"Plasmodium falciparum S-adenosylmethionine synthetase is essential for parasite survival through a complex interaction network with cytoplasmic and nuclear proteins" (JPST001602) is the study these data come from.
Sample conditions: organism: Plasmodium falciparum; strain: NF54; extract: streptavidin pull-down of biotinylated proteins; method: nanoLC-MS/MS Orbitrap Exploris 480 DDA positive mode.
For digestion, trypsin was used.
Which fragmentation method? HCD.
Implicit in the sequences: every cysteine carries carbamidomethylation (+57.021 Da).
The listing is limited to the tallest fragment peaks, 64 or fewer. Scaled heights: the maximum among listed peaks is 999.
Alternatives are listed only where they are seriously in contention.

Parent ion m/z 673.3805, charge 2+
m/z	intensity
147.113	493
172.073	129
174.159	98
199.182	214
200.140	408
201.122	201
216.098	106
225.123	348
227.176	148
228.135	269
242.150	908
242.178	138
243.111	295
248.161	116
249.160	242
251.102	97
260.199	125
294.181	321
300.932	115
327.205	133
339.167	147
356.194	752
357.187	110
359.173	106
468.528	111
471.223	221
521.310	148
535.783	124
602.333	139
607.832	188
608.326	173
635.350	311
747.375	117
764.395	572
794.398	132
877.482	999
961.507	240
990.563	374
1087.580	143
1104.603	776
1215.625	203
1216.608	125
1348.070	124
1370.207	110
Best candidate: IQNIIENNIFK (very strong)
Modifications: none
Monoisotopic mass: 1344.7402 Da
Matched intensity: 73%
Bond coverage: 8 of 10
Neutral mass: 1344.746 Da
Stretches of unproven order: I1-Q2, N8-I9
Assignments: 147.11 y1; 294.18 y2; 521.31 y4; 635.35 y5; 764.40 y6; 877.48 y7; 990.56 y8; 1104.60 y9; 242.15 b2; 356.19 b3; 747.38 y6-NH3; 1087.58 y9-NH3; 607.83 y10-H2O++; 608.33 y10-NH3++; 225.12 b2-NH3; 339.17 b3-NH3; 199.18 int. II-CO; 200.14 int. NI-CO; 227.18 int. II; 228.14 int. NI; 243.11 int. QN; 471.22 int. IENN